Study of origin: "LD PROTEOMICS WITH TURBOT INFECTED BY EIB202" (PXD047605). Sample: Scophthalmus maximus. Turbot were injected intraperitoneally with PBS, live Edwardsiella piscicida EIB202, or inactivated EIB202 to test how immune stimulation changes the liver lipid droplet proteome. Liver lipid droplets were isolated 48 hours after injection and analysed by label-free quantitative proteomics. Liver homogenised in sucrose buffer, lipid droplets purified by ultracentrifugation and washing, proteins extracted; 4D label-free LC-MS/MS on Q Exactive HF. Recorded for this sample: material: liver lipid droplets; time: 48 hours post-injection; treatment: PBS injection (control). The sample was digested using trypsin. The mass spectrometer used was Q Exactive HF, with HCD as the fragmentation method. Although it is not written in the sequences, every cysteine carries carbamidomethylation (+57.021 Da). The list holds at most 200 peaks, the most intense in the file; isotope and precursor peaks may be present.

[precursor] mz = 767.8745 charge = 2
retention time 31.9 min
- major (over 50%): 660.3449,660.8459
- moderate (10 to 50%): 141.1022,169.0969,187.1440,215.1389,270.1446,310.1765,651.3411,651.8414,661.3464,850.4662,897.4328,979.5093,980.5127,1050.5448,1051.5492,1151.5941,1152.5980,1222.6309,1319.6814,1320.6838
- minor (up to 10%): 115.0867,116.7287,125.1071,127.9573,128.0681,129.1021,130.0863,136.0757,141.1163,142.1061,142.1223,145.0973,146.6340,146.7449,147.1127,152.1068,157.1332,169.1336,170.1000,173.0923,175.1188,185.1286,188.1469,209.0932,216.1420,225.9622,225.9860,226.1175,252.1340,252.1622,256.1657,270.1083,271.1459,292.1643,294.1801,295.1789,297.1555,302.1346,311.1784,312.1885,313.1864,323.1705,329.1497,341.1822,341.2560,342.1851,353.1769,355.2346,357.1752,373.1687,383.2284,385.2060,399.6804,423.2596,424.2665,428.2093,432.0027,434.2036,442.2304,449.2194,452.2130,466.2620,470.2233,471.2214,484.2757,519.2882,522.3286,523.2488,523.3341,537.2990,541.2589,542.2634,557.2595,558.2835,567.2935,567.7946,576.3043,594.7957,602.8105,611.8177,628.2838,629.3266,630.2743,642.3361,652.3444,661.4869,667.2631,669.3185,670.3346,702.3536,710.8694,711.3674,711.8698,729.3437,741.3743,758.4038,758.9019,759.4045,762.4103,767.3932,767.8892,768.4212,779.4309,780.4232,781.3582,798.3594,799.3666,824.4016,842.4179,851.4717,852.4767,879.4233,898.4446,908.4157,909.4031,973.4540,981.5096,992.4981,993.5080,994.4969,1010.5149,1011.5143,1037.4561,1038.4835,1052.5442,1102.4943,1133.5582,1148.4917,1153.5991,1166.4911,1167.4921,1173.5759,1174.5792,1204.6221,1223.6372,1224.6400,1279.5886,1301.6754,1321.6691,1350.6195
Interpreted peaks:
mz,ion
157.1332,a2
175.1188,y1
185.1286,b2
256.1657,b3
850.4662,b8-H2O
851.4717,b8-H2O+i
852.4767,b8-H2O+2i
908.4157,y7
973.4540,y8-CH4SO
1037.4561,y8
1102.4943,y9-CH4SO
1148.4917,y9-H2O
1166.4911,y9
1167.4921,y9+i
1279.5886,y10
1350.6195,y11
Suggested sequence: IAALEEQLDM(ox)ETR
Conf.: highly likely
Close rivals: n/a
Modifications: oxidation on M10; Molecular formula: C63H107N17O25S; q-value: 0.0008; Order not shown by the fragments: I1-A2, Q7-T12
Probably mixed in: LTPATAEAQEVIYK [z=2] - y1 147.1127, b2 215.1389, y2 310.1765, b4 383.2284, y3 423.2596, b5 484.2757, y4 522.3286, y6 779.4309, y8 979.5093, y9 1050.5448, y10 1151.5941, y11 1222.6309, b12 1224.6400, y12 1319.6814